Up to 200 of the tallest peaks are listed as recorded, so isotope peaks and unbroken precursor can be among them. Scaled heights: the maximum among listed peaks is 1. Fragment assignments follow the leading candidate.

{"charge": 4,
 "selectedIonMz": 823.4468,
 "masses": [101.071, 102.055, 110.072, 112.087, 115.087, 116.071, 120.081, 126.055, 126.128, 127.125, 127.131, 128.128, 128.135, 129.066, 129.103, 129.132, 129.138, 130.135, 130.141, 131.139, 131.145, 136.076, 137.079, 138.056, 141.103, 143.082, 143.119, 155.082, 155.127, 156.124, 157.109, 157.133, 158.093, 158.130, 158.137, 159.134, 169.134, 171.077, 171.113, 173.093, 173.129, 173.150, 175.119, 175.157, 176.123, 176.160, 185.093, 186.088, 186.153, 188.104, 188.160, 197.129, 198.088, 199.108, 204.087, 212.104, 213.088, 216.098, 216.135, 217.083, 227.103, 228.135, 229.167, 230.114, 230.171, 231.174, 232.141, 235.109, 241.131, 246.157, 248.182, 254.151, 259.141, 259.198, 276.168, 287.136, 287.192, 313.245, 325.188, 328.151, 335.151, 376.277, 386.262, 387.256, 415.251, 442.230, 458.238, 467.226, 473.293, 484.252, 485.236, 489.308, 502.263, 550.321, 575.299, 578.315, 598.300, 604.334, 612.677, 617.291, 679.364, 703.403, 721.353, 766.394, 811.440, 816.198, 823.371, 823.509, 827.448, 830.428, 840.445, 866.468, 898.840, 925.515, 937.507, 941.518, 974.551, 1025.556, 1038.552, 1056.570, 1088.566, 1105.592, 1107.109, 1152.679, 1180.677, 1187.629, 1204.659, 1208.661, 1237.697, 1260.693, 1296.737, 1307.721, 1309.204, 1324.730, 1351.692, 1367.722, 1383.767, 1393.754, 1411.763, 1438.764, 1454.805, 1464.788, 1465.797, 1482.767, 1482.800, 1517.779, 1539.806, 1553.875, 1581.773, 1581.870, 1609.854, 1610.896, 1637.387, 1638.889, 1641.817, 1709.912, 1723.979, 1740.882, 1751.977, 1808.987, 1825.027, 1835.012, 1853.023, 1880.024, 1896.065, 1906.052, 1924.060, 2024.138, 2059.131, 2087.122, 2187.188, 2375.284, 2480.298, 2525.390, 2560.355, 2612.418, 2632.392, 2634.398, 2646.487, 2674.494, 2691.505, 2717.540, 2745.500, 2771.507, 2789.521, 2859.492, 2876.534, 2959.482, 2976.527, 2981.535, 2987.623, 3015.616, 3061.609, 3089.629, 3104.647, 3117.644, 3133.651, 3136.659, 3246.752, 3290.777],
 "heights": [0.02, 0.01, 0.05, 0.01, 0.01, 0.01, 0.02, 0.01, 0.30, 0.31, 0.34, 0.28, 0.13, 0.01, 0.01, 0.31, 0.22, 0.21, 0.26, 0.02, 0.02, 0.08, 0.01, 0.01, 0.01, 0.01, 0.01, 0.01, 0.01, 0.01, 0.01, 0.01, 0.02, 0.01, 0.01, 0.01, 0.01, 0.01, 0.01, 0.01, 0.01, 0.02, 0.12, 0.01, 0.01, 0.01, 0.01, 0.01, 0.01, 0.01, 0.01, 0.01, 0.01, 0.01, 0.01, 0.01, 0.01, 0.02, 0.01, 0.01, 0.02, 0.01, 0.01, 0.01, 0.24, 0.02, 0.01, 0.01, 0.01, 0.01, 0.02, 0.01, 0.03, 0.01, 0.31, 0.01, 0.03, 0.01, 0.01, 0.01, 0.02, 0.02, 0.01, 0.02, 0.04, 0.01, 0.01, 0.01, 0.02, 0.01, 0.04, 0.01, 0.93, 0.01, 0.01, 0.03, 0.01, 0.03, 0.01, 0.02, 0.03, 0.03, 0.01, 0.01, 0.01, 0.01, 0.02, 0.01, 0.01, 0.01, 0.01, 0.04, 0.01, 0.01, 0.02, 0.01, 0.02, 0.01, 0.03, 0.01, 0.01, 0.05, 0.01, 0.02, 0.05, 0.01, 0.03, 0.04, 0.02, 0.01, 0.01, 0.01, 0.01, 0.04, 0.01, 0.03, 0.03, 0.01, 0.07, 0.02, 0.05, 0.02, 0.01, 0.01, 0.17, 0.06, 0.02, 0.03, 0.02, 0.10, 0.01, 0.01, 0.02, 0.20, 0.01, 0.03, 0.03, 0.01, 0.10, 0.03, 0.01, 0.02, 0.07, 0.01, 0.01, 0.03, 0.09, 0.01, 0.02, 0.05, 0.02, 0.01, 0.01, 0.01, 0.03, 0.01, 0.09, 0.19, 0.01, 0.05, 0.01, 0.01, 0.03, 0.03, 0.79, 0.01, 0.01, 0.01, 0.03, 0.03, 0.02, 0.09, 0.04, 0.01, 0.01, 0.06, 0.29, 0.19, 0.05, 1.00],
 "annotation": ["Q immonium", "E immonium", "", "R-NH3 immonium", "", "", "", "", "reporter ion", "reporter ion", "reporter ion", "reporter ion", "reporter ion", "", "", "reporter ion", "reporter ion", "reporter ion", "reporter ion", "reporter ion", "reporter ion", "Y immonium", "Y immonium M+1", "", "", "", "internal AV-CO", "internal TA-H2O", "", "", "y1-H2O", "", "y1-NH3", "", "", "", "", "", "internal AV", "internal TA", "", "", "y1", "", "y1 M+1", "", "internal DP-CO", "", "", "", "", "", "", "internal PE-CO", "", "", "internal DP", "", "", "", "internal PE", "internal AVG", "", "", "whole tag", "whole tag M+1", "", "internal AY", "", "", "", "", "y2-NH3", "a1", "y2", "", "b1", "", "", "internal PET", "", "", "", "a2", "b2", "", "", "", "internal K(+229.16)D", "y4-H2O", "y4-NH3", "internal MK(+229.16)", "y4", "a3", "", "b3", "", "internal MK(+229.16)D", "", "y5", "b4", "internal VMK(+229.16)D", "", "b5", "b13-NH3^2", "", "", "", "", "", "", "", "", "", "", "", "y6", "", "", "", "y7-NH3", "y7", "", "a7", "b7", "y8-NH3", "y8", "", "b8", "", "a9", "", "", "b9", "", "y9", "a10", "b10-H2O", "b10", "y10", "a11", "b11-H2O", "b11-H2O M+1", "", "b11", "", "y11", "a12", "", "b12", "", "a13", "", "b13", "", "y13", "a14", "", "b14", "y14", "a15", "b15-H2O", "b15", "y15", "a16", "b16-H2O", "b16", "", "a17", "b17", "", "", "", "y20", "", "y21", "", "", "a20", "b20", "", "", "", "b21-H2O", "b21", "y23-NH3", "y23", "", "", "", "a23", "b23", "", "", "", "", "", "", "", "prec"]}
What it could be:
1) (+229.16)-GQYTSGK(+229.16)GSSAVGLTAYVMK(+229.16)DPETR: 99%
Modifications: a TMT 6/10/11-plex tag on the N-terminus, a TMT 6/10/11-plex tag on K7 and a TMT 6/10/11-plex tag on K20
Formula: C135[13C]12H239N34[15N]3O45S
Mass error: -0.1 ppm
Matched intensity: 80%
Cleavages seen: 22 of 24
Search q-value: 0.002
From protein: DNA replication licensing factor MCM4 (MCM4, P33991)
Protein positions: 530-554
Protein's organism: Homo sapiens
Measured neutral mass: 3289.758 Da
Order taken from the database: G6-K7, P22-E23

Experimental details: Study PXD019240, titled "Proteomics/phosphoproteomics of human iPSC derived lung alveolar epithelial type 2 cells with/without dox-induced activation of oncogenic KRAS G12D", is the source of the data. Sample species: Homo sapiens. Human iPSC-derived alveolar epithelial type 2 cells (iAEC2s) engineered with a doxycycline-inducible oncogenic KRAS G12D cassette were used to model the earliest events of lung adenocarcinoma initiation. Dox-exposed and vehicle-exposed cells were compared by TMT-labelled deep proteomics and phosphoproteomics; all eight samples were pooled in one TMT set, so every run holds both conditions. Sample details: strain: iPSC line with NKX2-1 GFP and SFTPC tdTomato reporters; material: iPSC-derived alveolar epithelial type 2 cells; genotype: doxycycline-inducible KRAS G12D in AAVS1; extract: whole proteome; tmt mix: doxycycline vs vehicle. The proteins were cleaved with trypsin. The instrument used was Q Exactive HF-X. Peaks come from MaxQuant's processed lists, in which most multiply charged fragments are given as 1+.